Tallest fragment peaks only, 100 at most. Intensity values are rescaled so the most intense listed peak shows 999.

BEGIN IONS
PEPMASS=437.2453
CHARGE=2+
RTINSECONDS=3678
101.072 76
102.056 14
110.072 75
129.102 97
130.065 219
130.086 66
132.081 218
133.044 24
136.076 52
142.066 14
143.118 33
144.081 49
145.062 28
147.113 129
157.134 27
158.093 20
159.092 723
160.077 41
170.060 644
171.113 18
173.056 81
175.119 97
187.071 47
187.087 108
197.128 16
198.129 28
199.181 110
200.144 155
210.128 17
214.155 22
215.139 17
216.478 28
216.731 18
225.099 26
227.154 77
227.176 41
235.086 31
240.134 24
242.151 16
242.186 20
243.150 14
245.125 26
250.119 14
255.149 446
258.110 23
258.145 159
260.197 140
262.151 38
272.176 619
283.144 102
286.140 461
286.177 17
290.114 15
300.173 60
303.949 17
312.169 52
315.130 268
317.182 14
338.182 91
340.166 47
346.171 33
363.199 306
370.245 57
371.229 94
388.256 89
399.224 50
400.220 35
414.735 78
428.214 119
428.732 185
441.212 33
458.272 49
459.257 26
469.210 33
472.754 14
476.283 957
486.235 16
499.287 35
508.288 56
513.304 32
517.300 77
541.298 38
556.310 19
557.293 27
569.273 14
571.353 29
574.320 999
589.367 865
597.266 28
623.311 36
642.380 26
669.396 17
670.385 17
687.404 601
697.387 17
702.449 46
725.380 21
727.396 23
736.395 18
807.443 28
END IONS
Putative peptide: WLGEQLK 99%
Molecular formula: C41H64N10O11 | Theoretical neutral mass: 872.4756 Da | Share of listed intensity explained: 40% | Cleavages seen: 6 of 6 | Species: Mus musculus | Measured neutral mass: 872.476 Da | Residues the ladder does not order: none
Identified fragments: {"101.072": "immonium Q", "102.056": "immonium E", "129.102": "y1-H2O", "130.086": "y1-NH3", "147.113": "y1", "159.092": "immonium W", "242.186": "y2-H2O", "260.197": "y2", "272.176": "a2", "300.173": "b2", "315.130": "internal GEQ", "370.245": "y3-H2O", "371.229": "y3-NH3", "388.256": "y3", "428.214": "internal LGEQ", "428.732": "precursor-NH3++", "486.235": "b4", "499.287": "y4-H2O", "517.300": "y4", "556.310": "y5-H2O", "557.293": "y5-NH3", "574.320": "y5", "597.266": "b5-NH3", "669.396": "y6-H2O", "687.404": "y6"}

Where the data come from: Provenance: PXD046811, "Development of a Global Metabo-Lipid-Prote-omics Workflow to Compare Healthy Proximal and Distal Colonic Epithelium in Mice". Taxonomy: Mus musculus. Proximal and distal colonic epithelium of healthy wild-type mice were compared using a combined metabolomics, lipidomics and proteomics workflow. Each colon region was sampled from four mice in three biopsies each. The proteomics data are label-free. Experimental condition: genotype: wild type; health: healthy. Protease for the digest: trypsin. Fragmentation: HCD; instrument: Q Exactive HF-X.